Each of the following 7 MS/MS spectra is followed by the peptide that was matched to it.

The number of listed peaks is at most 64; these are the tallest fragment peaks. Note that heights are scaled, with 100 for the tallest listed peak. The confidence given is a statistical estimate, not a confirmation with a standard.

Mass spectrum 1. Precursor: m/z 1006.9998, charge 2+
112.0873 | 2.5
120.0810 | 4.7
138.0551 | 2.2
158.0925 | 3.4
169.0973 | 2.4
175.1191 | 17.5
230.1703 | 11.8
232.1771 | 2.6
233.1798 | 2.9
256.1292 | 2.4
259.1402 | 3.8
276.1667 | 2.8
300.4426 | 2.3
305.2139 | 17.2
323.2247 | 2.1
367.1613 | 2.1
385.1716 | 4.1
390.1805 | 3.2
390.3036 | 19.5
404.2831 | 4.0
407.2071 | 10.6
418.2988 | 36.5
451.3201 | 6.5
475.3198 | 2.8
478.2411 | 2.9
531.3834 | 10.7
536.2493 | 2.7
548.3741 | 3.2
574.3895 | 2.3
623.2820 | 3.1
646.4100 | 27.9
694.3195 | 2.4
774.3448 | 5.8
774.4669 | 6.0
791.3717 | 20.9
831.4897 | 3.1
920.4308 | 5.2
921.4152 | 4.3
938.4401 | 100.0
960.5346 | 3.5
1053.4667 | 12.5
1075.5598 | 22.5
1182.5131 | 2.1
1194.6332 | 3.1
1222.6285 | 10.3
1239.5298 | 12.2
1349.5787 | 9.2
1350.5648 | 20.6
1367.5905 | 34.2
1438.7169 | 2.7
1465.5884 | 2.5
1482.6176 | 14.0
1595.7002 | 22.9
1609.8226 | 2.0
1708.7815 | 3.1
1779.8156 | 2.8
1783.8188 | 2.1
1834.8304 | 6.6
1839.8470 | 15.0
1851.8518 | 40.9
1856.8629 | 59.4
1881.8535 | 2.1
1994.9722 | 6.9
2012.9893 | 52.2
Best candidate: (+304.21)-ILDQGEDFPASEMTR (high)
Modifications: a TMTpro tag on the N-terminus
Precursor error: +0.2 ppm
Matched intensity: 74%
Species: Homo sapiens
Residues the ladder does not order: none
Annotation: 175.1191 (y1 +R), 276.1667 (y2 +T), 407.2071 (y3 +M), 536.2493 (y4 +E), 623.2820 (y5 +S), 694.3195 (y6 +A), 791.3717 (y7 +P), 938.4401 (y8 +F), 1053.4667 (y9 +D), 1182.5131 (y10 +E), 1239.5298 (y11 +G), 1367.5905 (y12 +Q), 1482.6176 (y13 +D), 1595.7002 (y14 +L), 418.2988 (b1 +(+304.21)-I), 531.3834 (b2 +L), 646.4100 (b3 +D), 774.4669 (b4 +Q), 831.4897 (b5 +G), 960.5346 (b6 +E), 1075.5598 (b7 +D), 1222.6285 (b8 +F), 158.0925 (y1-NH3), 259.1402 (y2-NH3), 390.1805 (y3-NH3), 774.3448 (y7-NH3), 920.4308 (y8-H2O), 921.4152 (y8-NH3), 1349.5787 (y12-H2O), 1350.5648 (y12-NH3), 1465.5884 (y13-NH3), 390.3036 (a1), 1194.6332 (a8), 2012.9893 (p), 169.0973 (internal PA), 256.1292 (internal PAS), 385.1716 (internal PASE), 112.0873 (imm R-NH3), 120.0810 (imm F), 305.2139 (tag ion)

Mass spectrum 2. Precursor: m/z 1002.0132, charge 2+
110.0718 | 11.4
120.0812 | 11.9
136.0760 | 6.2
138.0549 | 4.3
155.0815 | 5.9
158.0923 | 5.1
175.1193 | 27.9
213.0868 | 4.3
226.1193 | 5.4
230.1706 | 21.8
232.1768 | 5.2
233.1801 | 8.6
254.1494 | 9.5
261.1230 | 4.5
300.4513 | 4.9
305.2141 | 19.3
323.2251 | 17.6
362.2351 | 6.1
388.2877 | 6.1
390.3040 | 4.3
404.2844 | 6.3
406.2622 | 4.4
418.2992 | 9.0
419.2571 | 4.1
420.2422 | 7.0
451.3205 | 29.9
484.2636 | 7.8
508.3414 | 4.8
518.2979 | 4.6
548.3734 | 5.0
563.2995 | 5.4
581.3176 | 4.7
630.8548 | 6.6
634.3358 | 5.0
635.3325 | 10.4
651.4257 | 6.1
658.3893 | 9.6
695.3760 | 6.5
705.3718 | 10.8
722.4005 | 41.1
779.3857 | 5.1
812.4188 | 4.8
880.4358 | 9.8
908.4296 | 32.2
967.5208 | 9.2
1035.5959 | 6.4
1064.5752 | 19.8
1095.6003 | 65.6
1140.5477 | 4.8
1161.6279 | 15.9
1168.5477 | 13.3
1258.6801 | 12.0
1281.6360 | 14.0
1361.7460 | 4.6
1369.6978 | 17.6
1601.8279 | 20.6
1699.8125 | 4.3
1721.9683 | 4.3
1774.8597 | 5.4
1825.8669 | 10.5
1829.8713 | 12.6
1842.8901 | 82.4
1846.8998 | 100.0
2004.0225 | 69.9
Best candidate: (+304.21)-GGSESGEPYIPGVFFR (high)
Modifications: a TMTpro tag on the N-terminus
Precursor error: -0.1 ppm
Matched intensity: 32%
Species: Homo sapiens
Residues the ladder does not order: S3-E4, S5-G6, P8-Y9, P11-F15
Annotation: 175.1193 (y1 +R), 722.4005 (y6), 1095.6003 (y9 +PYI), 362.2351 (b1 +(+304.21)-G), 419.2571 (b2 +G), 635.3325 (b4 +SE), 779.3857 (b6 +SG), 908.4296 (b7 +E), 1168.5477 (b9 +PY), 1281.6360 (b10 +I), 158.0923 (y1-NH3), 705.3718 (y6-NH3), 880.4358 (a7), 1140.5477 (a9), 254.1494 (internal PGV), 120.0812 (imm F), 136.0760 (imm Y), 305.2141 (tag ion)

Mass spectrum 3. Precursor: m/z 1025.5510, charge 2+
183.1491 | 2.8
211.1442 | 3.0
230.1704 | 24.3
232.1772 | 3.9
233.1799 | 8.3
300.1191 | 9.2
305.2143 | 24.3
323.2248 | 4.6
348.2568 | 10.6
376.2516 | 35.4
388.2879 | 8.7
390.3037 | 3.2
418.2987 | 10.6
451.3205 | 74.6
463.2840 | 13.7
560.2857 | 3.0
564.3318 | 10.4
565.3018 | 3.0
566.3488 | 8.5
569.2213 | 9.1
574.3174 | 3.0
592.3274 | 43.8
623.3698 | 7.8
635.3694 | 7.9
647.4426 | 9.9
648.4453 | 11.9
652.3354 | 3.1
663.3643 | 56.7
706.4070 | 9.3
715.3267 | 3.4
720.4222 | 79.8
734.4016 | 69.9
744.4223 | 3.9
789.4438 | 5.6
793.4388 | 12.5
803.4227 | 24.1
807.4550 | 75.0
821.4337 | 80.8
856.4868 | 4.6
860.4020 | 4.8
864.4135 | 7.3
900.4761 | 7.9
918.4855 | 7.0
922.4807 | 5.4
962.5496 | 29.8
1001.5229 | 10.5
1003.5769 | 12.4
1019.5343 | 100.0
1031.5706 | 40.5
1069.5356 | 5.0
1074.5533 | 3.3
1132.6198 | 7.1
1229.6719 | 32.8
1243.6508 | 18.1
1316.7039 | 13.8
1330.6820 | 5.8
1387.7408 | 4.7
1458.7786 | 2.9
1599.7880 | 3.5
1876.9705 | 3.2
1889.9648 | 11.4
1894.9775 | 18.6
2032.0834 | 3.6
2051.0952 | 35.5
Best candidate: (+304.21)-ASEAASPLPDSPGDK(+304.21) (high)
Modifications: a TMTpro tag on the N-terminus and a TMTpro tag on K15
Precursor error: -0.0 ppm
Matched intensity: 81%
Species: Homo sapiens
Residues the ladder does not order: none
Annotation: 451.3205 (y1 +K(+304.21)), 566.3488 (y2 +D), 623.3698 (y3 +G), 720.4222 (y4 +P), 807.4550 (y5 +S), 922.4807 (y6 +D), 1019.5343 (y7 +P), 1132.6198 (y8 +L), 1229.6719 (y9 +P), 1316.7039 (y10 +S), 1387.7408 (y11 +A), 1458.7786 (y12 +A), 376.2516 (b1 +(+304.21)-A), 463.2840 (b2 +S), 592.3274 (b3 +E), 663.3643 (b4 +A), 734.4016 (b5 +A), 821.4337 (b6 +S), 918.4855 (b7 +P), 1031.5706 (b8 +L), 1243.6508 (b10 +PD), 1330.6820 (b11 +S), 1599.7880 (b14 +PGD), 789.4438 (y5-H2O), 1001.5229 (y7-H2O), 574.3174 (b3-H2O), 803.4227 (b6-H2O), 900.4761 (b7-H2O), 348.2568 (a1), 564.3318 (a3), 635.3694 (a4), 706.4070 (a5), 793.4388 (a6), 1003.5769 (a8), 183.1491 (internal PL-CO), 211.1442 (internal PL), 300.1191 (internal PDS), 569.2213 (internal PDSPGD), 305.2143 (tag ion)

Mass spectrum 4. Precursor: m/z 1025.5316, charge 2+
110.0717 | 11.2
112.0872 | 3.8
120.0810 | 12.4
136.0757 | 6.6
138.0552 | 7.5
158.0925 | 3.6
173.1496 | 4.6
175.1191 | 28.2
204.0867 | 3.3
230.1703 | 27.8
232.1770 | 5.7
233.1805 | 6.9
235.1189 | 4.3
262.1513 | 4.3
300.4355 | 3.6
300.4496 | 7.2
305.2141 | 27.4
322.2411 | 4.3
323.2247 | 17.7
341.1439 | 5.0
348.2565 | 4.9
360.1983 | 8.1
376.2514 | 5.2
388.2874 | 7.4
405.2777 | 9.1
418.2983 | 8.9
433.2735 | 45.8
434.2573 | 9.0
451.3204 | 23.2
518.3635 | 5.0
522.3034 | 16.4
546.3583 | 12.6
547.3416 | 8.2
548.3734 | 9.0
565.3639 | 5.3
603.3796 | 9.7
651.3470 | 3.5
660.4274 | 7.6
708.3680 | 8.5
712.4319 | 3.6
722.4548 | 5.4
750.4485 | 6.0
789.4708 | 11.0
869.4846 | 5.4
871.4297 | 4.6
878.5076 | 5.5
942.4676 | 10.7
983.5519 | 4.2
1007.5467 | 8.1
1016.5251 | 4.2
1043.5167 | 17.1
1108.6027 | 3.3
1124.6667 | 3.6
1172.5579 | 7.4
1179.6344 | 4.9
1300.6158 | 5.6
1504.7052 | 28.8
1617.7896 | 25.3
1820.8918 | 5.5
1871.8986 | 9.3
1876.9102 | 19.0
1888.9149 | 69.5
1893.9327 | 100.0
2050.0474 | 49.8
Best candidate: (+304.21)-QLGFQETAYGEFLSR (high)
Modifications: a TMTpro tag on the N-terminus
Precursor error: -0.3 ppm
Matched intensity: 47%
Species: Homo sapiens
Residues the ladder does not order: F12-L13
Annotation: 175.1191 (y1 +R), 262.1513 (y2 +S), 522.3034 (y4 +FL), 651.3470 (y5 +E), 708.3680 (y6 +G), 871.4297 (y7 +Y), 942.4676 (y8 +A), 1043.5167 (y9 +T), 1172.5579 (y10 +E), 1300.6158 (y11 +Q), 1504.7052 (y13 +GF), 1617.7896 (y14 +L), 433.2735 (b1 +(+304.21)-Q), 546.3583 (b2 +L), 603.3796 (b3 +G), 750.4485 (b4 +F), 878.5076 (b5 +Q), 1007.5467 (b6 +E), 1108.6027 (b7 +T), 1179.6344 (b8 +A), 158.0925 (y1-NH3), 405.2777 (a1), 518.3635 (a2), 722.4548 (a4), 1016.5251 (p-H2O 2+), 2050.0474 (p), 112.0872 (imm R-NH3), 120.0810 (imm F), 136.0757 (imm Y), 305.2141 (tag ion)

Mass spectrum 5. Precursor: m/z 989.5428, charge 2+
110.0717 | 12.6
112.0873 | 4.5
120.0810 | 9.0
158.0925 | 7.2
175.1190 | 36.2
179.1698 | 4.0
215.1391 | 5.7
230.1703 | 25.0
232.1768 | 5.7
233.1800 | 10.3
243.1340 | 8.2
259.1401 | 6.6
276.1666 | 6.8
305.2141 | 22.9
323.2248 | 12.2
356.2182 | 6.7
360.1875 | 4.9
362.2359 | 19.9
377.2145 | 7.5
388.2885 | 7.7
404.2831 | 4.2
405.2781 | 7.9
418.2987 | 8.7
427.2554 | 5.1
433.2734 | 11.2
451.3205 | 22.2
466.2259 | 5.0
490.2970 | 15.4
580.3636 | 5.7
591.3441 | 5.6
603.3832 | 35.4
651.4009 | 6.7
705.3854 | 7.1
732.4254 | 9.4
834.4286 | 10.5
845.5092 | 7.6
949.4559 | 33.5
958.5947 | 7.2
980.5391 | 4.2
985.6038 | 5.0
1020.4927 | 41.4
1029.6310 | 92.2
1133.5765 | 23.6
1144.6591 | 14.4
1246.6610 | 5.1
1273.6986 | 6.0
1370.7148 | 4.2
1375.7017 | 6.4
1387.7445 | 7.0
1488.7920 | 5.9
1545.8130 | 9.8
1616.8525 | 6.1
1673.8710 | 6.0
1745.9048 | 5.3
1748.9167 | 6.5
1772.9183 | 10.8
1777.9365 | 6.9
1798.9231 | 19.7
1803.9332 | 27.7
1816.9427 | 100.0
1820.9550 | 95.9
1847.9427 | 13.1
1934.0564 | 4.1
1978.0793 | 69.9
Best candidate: (+304.21)-GAGTNEDALIEILTTR (high)
Modifications: a TMTpro tag on the N-terminus
Precursor error: +0.4 ppm
Matched intensity: 57%
Species: Homo sapiens
Residues the ladder does not order: none
Annotation: 175.1190 (y1 +R), 276.1666 (y2 +T), 377.2145 (y3 +T), 603.3832 (y5 +IL), 732.4254 (y6 +E), 845.5092 (y7 +I), 958.5947 (y8 +L), 1029.6310 (y9 +A), 1144.6591 (y10 +D), 1273.6986 (y11 +E), 1387.7445 (y12 +N), 1545.8130 (y14 +GT), 1616.8525 (y15 +A), 362.2359 (b1 +(+304.21)-G), 433.2734 (b2 +A), 490.2970 (b3 +G), 591.3441 (b4 +T), 705.3854 (b5 +N), 834.4286 (b6 +E), 949.4559 (b7 +D), 1020.4927 (b8 +A), 1133.5765 (b9 +L), 1246.6610 (b10 +I), 1375.7017 (b11 +E), 1488.7920 (b12 +I), 158.0925 (y1-NH3), 259.1401 (y2-NH3), 360.1875 (y3-NH3), 1370.7148 (y12-NH3), 405.2781 (a2), 980.5391 (p-H2O 2+), 1978.0793 (p), 215.1391 (internal LT), 243.1340 (internal IE), 356.2182 (internal LIE), 427.2554 (internal ALIE), 112.0873 (imm R-NH3), 305.2141 (tag ion)

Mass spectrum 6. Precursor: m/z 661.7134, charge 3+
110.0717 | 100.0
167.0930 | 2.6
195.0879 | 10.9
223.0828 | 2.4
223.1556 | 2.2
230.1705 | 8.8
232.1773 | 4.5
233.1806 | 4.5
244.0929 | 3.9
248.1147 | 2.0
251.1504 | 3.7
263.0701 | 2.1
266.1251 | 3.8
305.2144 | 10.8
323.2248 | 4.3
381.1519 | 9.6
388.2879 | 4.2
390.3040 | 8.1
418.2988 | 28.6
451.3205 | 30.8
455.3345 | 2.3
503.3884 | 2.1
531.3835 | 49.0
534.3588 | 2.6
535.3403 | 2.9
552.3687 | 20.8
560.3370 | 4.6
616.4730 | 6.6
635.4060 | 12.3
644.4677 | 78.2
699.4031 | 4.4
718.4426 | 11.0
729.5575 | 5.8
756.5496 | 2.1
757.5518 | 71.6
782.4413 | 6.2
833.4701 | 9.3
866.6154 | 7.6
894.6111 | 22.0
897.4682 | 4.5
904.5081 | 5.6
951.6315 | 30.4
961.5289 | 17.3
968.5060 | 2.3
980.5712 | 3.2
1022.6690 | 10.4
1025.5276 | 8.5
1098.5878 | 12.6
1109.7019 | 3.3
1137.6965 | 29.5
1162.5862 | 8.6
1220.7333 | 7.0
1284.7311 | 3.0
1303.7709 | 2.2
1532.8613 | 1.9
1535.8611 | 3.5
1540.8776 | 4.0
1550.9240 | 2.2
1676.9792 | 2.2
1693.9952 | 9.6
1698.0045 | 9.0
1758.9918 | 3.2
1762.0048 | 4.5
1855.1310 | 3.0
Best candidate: (+304.21)-LLLLHGADM(+15.99)M(+15.99)TK(+304.21) (high)
Modifications: a TMTpro tag on the N-terminus, oxidation on M9, oxidation on M10 and a TMTpro tag on K12
Precursor error: -0.3 ppm
Matched intensity: 81%
Species: Homo sapiens
Residues the ladder does not order: none
Annotation: 451.3205 (y1 +K(+304.21)), 552.3687 (y2 +T), 699.4031 (y3 +M(+15.99)), 418.2988 (b1 +(+304.21)-L), 531.3835 (b2 +L), 644.4677 (b3 +L), 757.5518 (b4 +L), 894.6111 (b5 +H), 951.6315 (b6 +G), 1022.6690 (b7 +A), 1137.6965 (b8 +D), 1284.7311 (b9 +M(+15.99)), 534.3588 (y2-H2O), 535.3403 (y2-NH3), 635.4060 (y3-CH4SO), 782.4413 (y4-CH4SO), 897.4682 (y5-CH4SO), 968.5060 (y6-CH4SO), 1025.5276 (y7-CH4SO), 1162.5862 (y8-CH4SO), 1220.7333 (b9-CH4SO), 390.3040 (a1), 503.3884 (a2), 616.4730 (a3), 729.5575 (a4), 866.6154 (a5), 1109.7019 (a8), 167.0930 (internal HG-CO), 195.0879 (internal HG), 223.1556 (internal LH-CO), 244.0929 (internal GAD), 251.1504 (internal LH), 263.0701 (internal DM(+15.99)), 266.1251 (internal HGA), 381.1519 (internal HGAD), 110.0717 (imm H), 305.2144 (tag ion)

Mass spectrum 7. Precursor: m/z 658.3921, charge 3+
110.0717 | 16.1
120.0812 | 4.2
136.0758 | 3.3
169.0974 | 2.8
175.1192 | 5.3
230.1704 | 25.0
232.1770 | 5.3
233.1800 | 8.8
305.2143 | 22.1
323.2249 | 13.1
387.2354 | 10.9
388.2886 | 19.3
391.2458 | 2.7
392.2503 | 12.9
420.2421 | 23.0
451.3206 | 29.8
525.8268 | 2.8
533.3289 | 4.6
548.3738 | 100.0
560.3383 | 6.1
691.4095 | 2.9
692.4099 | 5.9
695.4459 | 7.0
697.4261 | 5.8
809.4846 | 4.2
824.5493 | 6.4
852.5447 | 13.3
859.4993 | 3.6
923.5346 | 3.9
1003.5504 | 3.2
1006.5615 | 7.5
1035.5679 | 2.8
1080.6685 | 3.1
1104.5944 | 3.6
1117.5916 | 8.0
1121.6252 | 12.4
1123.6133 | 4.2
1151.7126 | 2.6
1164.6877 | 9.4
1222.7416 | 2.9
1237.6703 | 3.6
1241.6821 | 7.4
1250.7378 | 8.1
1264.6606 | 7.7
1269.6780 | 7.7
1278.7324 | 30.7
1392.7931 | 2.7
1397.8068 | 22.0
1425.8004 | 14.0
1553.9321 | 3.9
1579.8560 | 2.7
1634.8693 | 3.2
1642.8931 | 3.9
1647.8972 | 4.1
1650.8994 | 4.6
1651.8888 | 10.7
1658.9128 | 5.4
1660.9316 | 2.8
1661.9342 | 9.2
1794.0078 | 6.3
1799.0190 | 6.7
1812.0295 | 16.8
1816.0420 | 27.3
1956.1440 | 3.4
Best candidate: (+304.21)-DK(+304.21)PTNNFPK(+304.21) (high)
Modifications: a TMTpro tag on the N-terminus, a TMTpro tag on K2 and a TMTpro tag on K9
Precursor error: -0.9 ppm
Matched intensity: 53%
Species: Homo sapiens
Residues the ladder does not order: P3-T4
Annotation: 451.3206 (y1 +K(+304.21)), 548.3738 (y2 +P), 695.4459 (y3 +F), 809.4846 (y4 +N), 923.5346 (y5 +N), 1121.6252 (y7 +PT), 1553.9321 (y8 +K(+304.21)), 420.2421 (b1 +(+304.21)-D), 852.5447 (b2 +K(+304.21)), 525.8268 (b4 2+ +PT), 1164.6877 (b5 +N), 1278.7324 (b6 +N), 1425.8004 (b7 +F), 1006.5615 (y6-H2O), 1104.5944 (y7-NH3), 392.2503 (a1), 824.5493 (a2), 1250.7378 (a6), 1397.8068 (a7), 120.0812 (imm F), 305.2143 (tag ion)

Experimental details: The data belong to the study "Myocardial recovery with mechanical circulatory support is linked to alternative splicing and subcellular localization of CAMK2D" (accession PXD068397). Material from Homo sapiens was analysed. The study seeks molecular signatures of myocardial recovery (reverse remodeling) after left ventricular assist device support in heart failure. Paired pre- and post-LVAD myocardial samples from responders and non-responders, plus non-failing control hearts, were profiled by RNA-seq and TMT proteomics and phosphoproteomics, with follow-up in rodent cardiomyocytes and engineered heart tissues. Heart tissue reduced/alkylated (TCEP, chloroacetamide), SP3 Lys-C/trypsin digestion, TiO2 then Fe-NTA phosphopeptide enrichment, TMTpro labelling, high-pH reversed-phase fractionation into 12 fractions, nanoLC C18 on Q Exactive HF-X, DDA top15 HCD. The digest was prepared with trypsin. MS instrument: Q Exactive HF-X. The peak lists were processed by MaxQuant, which moves fragments of known charge to their 1+ m/z.